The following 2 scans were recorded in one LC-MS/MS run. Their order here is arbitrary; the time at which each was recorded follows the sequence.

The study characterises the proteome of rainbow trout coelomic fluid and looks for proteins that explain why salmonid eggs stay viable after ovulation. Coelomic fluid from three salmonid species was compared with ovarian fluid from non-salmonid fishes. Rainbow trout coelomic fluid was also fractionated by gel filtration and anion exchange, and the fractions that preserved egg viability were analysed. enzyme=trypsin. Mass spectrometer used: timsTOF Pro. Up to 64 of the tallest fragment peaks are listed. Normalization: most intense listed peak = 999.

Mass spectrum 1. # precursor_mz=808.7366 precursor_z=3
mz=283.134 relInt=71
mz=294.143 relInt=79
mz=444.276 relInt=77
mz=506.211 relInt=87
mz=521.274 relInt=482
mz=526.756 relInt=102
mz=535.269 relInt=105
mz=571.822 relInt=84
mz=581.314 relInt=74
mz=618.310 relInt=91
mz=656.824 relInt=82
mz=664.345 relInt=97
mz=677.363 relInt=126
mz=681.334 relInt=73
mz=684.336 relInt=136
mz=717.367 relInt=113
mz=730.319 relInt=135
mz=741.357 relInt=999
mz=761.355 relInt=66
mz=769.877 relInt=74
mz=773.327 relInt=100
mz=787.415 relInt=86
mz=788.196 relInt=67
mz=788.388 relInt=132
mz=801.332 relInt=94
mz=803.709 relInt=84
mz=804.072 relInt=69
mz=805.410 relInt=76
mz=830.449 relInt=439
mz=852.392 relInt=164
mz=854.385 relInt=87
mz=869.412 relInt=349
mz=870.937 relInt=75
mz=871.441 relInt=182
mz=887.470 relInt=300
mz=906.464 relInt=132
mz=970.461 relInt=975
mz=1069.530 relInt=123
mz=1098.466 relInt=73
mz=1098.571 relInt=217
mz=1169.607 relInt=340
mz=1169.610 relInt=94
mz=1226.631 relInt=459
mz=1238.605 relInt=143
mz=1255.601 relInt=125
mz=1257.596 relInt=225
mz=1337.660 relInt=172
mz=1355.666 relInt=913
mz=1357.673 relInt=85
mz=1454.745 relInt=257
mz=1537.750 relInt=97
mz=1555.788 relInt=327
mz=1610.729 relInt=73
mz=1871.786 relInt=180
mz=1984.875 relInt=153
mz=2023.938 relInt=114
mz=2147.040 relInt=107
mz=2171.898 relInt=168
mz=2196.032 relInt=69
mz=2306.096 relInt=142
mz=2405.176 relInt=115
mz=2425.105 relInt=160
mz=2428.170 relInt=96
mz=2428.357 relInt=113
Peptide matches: {"VIGFHYLGPNAGEVTQGYGVAM[Oxidation]K": "99%"}
Assignments: 741.357 (y7+); 970.461 (y9+); 1355.666 (b13+); 521.274 (y5+); 1226.631 (b12+); 830.449 (b7+); 869.412 (y8+); 1555.788 (b15+); 887.470 (b8+); 1454.745 (b14+); 1098.571 (b10+); 1337.660 (b13-H2O+); 852.392 (y8-NH3+); 684.336 (y6+); 906.464 (y9-CH4SO+); 677.363 (y7-CH4SO+); 1255.601 (y12+); 1069.530 (y10+); 717.367 (b6+); 535.269 (y10++); 526.756 (y10-NH3++); 1537.750 (y15+); 1169.610 (b11+); 294.143 (y2+); 870.937 (b17++); 769.877 (b15-NH3++)
RT (min): 65.6

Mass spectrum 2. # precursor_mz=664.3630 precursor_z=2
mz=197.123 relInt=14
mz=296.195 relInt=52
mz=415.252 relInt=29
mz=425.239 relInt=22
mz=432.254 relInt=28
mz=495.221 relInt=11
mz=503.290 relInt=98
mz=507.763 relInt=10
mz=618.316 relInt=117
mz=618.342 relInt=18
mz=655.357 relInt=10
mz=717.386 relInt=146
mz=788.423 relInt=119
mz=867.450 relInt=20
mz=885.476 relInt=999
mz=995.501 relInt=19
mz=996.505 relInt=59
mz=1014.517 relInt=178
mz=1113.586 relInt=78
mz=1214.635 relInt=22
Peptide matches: {"LTVEPAVDASGIR": "99%"}
Assignments: 885.476 (y9+); 1014.517 (y10+); 717.386 (y7+); 788.423 (y8+); 618.316 (y6+); 503.290 (y5+); 1113.586 (y11+); 996.505 (y10-H2O+); 296.195 (b3-H2O+); 432.254 (y4+); 425.239 (b4-H2O+); 1214.635 (y12+); 507.763 (y10++); 655.357 (precursor-H2O++)
RT (min): 49.8